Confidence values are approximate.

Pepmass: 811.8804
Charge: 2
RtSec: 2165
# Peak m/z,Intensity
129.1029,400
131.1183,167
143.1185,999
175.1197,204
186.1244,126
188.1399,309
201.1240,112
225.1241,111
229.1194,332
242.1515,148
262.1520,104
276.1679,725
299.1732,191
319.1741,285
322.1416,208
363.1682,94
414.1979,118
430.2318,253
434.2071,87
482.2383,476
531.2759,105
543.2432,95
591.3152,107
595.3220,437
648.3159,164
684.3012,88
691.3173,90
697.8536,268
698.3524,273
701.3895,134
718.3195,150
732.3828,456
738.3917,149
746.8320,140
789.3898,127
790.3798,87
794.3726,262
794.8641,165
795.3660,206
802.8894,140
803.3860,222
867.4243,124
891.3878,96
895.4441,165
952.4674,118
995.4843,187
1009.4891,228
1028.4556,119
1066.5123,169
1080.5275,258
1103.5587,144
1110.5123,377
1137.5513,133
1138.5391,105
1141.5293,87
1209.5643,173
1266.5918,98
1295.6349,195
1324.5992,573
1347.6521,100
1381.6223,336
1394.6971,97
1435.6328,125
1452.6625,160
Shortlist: {"[+57.0215]-LQDEANYHLYGSR": "45%", "LQD[+57.0215]EANYHLYGSR": "25%"}
The doubt is over which residue is modified.
Precursor neutral mass: 1621.746 Da
Assignments (top candidate): 175.12 -> y1, 262.15 -> y2, 319.17 -> y3, 482.24 -> y4, 595.32 -> y5, 732.38 -> y6, 895.44 -> y7, 1009.49 -> y8, 1080.53 -> y9, 1209.56 -> y10, 1324.60 -> y11, 1452.66 -> y12, 299.17 -> b2, 414.20 -> b3, 543.24 -> b4, 891.39 -> b7, 1028.46 -> b8, 1141.53 -> b9, 1435.63 -> y12-NH3, 718.32 -> y12-NH3^2+, 143.12 -> a1

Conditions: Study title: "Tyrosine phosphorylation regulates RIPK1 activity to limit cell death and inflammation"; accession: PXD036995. The sample was sourced from Homo sapiens. The proteins had been digested by trypsin. MS instrument: Orbitrap Fusion | fragmentation: HCD.